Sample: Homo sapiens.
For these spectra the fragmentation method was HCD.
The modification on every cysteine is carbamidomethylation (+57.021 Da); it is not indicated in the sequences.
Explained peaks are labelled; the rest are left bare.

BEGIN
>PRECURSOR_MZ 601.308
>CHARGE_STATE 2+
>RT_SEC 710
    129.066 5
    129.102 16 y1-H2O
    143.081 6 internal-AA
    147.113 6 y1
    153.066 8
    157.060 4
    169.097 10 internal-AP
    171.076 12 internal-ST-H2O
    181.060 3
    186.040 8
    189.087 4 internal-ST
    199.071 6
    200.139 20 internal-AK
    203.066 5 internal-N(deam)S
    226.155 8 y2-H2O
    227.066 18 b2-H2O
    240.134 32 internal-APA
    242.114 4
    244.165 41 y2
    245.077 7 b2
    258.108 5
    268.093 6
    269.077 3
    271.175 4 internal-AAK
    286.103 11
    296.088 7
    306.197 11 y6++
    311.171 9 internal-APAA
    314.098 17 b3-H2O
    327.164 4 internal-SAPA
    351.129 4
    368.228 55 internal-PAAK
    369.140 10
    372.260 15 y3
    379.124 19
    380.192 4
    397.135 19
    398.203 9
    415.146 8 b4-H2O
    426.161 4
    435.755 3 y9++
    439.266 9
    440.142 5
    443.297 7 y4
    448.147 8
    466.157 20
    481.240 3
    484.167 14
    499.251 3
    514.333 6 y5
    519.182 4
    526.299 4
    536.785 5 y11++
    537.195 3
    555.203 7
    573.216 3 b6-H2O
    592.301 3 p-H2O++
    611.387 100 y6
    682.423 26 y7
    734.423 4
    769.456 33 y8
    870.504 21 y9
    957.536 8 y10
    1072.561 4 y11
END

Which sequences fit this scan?
EN(deam)STSAPAAKPK, probability 99%